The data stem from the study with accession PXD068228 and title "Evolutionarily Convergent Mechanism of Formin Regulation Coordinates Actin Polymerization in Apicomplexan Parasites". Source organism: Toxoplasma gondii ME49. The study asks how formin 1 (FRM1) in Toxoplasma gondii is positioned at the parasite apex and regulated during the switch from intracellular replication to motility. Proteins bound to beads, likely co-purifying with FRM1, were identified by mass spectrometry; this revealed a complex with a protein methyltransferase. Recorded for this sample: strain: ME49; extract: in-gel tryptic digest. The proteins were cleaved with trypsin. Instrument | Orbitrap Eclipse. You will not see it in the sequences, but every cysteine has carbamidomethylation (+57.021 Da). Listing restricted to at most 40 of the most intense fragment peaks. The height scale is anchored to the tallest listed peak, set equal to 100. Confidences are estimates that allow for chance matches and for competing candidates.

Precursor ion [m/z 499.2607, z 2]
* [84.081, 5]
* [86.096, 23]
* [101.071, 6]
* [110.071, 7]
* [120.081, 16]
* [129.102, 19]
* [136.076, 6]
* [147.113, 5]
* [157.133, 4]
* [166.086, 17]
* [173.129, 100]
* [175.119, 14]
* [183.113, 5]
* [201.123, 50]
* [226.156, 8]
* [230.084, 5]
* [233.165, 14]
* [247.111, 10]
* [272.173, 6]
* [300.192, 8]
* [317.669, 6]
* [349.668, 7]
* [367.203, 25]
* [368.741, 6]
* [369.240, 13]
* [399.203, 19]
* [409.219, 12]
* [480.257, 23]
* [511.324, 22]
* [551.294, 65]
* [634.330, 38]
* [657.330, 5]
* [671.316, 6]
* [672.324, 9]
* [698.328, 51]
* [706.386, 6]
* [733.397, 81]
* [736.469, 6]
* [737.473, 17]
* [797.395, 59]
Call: TVVM(ox)AASFR (confidence 99%)
Mods: oxidation on M4; Molecular formula: C43H72N12O13S; Error: +0.6 ppm; Explained intensity: 73%; Cleavages seen: 6 of 8; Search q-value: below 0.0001; Protein: transaldolase (TGME49_229360, S8F088); Protein positions: 443-451; Neutral mass: 996.507 Da
Interpreted peaks:
* [84.081, 5] "?"
* [86.096, 23] "?"
* [101.071, 6] "?"
* [110.071, 7] "?"
* [120.081, 16] "imm(F)"
* [129.102, 19] "?"
* [136.076, 6] "?"
* [147.113, 5] "?"
* [157.133, 4] "?"
* [166.086, 17] "?"
* [173.129, 100] "a2"
* [175.119, 14] "y1"
* [183.113, 5] "b2-H2O"
* [201.123, 50] "b2"
* [226.156, 8] "?"
* [230.084, 5] "?"
* [233.165, 14] "?"
* [247.111, 10] "internal-VM(ox)"
* [272.173, 6] "?"
* [300.192, 8] "b3"
* [317.669, 6] "y6-CH4SO^2"
* [349.668, 7] "y6^2"
* [367.203, 25] "y7-CH4SO^2"
* [368.741, 6] "?"
* [369.240, 13] "?"
* [399.203, 19] "y7^2"
* [409.219, 12] "y3"
* [480.257, 23] "y4"
* [511.324, 22] "?"
* [551.294, 65] "y5"
* [634.330, 38] "y6-CH4SO"
* [657.330, 5] "?"
* [671.316, 6] "?"
* [672.324, 9] "?"
* [698.328, 51] "y6"
* [706.386, 6] "?"
* [733.397, 81] "y7-CH4SO"
* [736.469, 6] "?"
* [737.473, 17] "?"
* [797.395, 59] "y7"